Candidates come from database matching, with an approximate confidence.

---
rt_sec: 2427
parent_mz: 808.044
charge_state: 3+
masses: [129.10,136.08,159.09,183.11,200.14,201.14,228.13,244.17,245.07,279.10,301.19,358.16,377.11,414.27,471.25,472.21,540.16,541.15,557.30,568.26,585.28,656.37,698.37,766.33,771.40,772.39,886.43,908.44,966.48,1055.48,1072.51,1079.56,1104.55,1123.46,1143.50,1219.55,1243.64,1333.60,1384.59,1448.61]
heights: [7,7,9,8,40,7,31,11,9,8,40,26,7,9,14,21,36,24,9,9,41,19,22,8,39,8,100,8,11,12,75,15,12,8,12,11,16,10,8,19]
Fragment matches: 129.10 = y(1)-H2O | 136.08 = imm(Y) | 159.09 = imm(W) | 200.14 = a(2) | 228.13 = b(2) | 244.17 = y(2) | 301.19 = y(3) | 358.16 = int LDE | 377.11 = int DNM[+15.9949] | 414.27 = y(4) | 471.25 = int LDEL | 472.21 = b(4) | 557.30 = a(5) | 568.26 = b(5)-NH3 | 585.28 = b(5) | 656.37 = y(7) | 698.37 = b(6) | 771.40 = y(8) | 886.43 = y(9) | 1055.48 = y(10)-NH3 | 1072.51 = y(10) | 1219.55 = y(11) | 1333.60 = y(12) | 1448.61 = y(13)
Potential peptides:
1. NLDELILYDNM[+15.9949]WDDGNALGPK - 99%
Matched intensity: 75%; Bond coverage: 14 of 20; Protein: Proteasome subunit beta (E5676_scaffold84G00450, A0A5D3CQV9); Taxon: Cucumis melo; Measured neutral mass: 2421.110 Da

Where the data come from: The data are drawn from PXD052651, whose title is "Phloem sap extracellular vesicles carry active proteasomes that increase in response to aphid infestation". Taxon: Cucumis melo var. momordica. Conditions of this sample: material: phloem sap extracellular vesicles. The proteins had been digested by trypsin. Acquisition instrument: TripleTOF 5600.